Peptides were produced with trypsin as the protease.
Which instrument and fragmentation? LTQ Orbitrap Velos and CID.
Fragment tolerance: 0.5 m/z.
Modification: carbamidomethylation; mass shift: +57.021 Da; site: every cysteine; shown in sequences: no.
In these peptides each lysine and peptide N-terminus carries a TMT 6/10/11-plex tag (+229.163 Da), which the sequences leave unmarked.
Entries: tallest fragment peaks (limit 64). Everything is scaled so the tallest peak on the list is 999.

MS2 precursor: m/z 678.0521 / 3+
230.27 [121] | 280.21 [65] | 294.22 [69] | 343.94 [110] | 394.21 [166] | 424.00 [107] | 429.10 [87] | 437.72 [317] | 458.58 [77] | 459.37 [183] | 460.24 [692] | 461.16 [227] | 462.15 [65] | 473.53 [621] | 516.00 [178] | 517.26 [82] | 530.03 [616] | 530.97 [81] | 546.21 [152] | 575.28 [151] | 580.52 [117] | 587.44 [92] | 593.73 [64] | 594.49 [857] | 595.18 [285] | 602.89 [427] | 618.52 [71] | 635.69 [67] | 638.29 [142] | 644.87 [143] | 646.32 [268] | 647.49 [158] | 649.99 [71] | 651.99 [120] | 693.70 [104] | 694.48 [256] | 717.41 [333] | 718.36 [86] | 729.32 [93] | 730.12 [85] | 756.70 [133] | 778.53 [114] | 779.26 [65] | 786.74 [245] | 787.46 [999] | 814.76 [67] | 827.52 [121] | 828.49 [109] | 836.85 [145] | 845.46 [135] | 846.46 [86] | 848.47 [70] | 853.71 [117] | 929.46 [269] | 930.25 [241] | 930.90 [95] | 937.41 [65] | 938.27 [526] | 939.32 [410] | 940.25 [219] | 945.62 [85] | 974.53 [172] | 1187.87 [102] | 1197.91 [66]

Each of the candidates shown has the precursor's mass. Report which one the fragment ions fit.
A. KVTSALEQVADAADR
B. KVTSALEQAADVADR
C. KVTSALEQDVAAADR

Answer: B

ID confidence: 0.99
Labelled peaks: 460.24 (y(4)) | 575.28 (y(5)) | 646.32 (y(6)) | 717.41 (y(7)) | 845.46 (y(8)) | 974.53 (y(9)) | 587.44 (b(1)) | 294.22 (b(1)^2) | 343.94 (b(2)^2) | 394.21 (b(3)^2) | 437.72 (b(4)^2) | 945.62 (b(5)) | 473.53 (b(5)^2) | 530.03 (b(6)^2) | 1187.87 (b(7)) | 594.49 (b(7)^2) | 729.32 (b(10)^2) | 929.46 (b(14)^2) | 827.52 (b(12)-18^2) | 461.16 (y(4) 13C) | 718.36 (y(7) 13C) | 846.46 (y(8) 13C)